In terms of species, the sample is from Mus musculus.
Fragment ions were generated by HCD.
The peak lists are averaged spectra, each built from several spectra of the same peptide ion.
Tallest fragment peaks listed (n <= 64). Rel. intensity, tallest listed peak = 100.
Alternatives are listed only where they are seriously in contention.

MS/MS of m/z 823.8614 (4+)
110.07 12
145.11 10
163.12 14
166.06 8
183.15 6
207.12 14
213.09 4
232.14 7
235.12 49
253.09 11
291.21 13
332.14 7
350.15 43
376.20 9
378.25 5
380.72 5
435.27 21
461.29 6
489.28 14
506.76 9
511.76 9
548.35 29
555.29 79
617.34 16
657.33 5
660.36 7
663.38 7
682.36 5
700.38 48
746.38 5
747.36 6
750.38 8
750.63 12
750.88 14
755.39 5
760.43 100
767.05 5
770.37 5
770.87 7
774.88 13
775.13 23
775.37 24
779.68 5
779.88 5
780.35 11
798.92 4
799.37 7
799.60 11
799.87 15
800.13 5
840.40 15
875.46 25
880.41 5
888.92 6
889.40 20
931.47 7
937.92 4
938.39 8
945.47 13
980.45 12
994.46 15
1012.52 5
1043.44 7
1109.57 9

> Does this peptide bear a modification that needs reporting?
Yes - an iTRAQ 4-plex tag on the N-terminus, phosphorylation on T6, carbamidomethylation on C9, phosphorylation on S11, phosphorylation on S15 and an iTRAQ 4-plex tag on K26.

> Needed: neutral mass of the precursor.
3291.416 Da, where the mass equals 4 times (m/z − 1.00728).

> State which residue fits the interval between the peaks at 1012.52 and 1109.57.
The distance between the peaks is 97.05, which fits the residue mass of proline (P), 97.05.

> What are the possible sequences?
1) [+144.1021]-SSGLQT[+79.9663]PEC[+57.0215]LS[+79.9663]REGS[+79.9663]PIPHDPDLGSK[+144.1021]	almost certain, 99%

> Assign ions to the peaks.
291.21 y1, 378.25 y2, 435.27 y3, 548.35 y4, 663.38 y5, 760.43 y6, 380.72 y6²⁺, 875.46 y7, 1012.52 y8, 506.76 y8²⁺, 1109.57 y9, 555.29 y9²⁺, 660.36 y11²⁺, 232.14 b1, 376.20 b3, 489.28 b4, 617.34 b5, 700.38 b6-H3PO4, 1043.44 b17-H3PO4²⁺, 461.29 a4, 799.37 prec-H3PO4⁴⁺, 207.12 int(PH-CO), 213.09 int(DP), 235.12 int(PH), 253.09 int(HD), 350.15 int(PHD), 657.33 int(PIPHDP), 110.07 imm(H), 145.11 whole tag

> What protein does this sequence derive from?
Forkhead box protein K1 (Foxk1, P42128), residues 417 to 442.

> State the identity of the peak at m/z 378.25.
You are looking at y2 at m/z 378.25, which corresponds to the last 2 residues (SK), charge 1+.

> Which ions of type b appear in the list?
b1, b3, b4 and b5.